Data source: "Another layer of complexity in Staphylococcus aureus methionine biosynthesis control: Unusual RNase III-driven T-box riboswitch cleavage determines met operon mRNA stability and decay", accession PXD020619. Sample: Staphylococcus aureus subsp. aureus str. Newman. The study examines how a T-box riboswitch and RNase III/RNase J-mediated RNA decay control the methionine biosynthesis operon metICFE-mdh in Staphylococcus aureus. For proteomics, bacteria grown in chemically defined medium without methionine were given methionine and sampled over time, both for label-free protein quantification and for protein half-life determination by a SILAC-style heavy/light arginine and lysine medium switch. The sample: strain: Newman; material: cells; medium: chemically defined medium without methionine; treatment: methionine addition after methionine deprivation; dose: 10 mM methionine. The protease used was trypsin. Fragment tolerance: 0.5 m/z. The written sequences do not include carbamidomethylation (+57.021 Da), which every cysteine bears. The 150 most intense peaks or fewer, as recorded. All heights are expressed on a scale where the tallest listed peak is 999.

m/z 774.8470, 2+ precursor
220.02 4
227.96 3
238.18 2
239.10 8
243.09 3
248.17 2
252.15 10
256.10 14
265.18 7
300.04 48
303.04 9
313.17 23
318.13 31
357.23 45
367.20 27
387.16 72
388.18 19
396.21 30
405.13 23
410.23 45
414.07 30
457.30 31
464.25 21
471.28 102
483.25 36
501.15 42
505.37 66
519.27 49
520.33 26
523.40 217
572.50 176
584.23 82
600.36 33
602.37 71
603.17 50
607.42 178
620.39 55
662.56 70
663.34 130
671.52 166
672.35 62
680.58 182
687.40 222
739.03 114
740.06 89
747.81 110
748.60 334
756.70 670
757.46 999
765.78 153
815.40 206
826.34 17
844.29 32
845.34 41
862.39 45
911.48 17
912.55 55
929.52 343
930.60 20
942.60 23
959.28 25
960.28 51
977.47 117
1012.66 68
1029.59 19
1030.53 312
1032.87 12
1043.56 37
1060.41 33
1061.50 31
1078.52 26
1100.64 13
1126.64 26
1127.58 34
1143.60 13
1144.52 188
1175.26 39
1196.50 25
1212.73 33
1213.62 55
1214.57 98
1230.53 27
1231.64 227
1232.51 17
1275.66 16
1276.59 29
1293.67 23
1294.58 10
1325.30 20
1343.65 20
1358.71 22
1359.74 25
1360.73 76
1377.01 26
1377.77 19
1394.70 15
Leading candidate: STESNTNQDTNTTK[+8.0142]
Match confidence: near certain
Formula: C52[13C]6H97N17[15N]2O30
Error: +0.2 ppm
Share of listed intensity explained: 42%
Backbone bonds with an ion: 11 of 13
Residues whose order the peaks leave open: S1-T2, T13-K14
Labelled peaks:
| m/z | ion |
|---|---|
| 318.13 | b(3) |
| 357.23 | y(3) |
| 387.16 | b(4)-H2O |
| 388.18 | b(4)-H2O M+1 |
| 405.13 | b(4) |
| 471.28 | y(4) |
| 519.27 | b(5) |
| 572.50 | y(5) |
| 602.37 | b(6)-H2O |
| 607.42 | y(11)-H2O++ |
| 620.39 | b(6) |
| 687.40 | y(6) |
| 765.78 | parent-H2O++ |
| 815.40 | y(7) |
| 845.34 | b(8)-NH3 |
| 862.39 | b(8) |
| 912.55 | y(8)-NH3 |
| 929.52 | y(8) |
| 930.60 | y(8) M+1 |
| 977.47 | b(9) |
| 1030.53 | y(9) |
| 1060.41 | b(10)-H2O |
| 1078.52 | b(10) |
| 1126.64 | y(10)-H2O |
| 1127.58 | y(10)-NH3 |
| 1144.52 | y(10) |
| 1213.62 | y(11)-H2O |
| 1214.57 | y(11)-NH3 |
| 1231.64 | y(11) |
| 1232.51 | y(11) M+1 |
| 1276.59 | b(12)-NH3 |
| 1293.67 | b(12) |
| 1294.58 | b(12) M+1 |
| 1343.65 | y(12)-NH3 |
| 1360.73 | y(12) |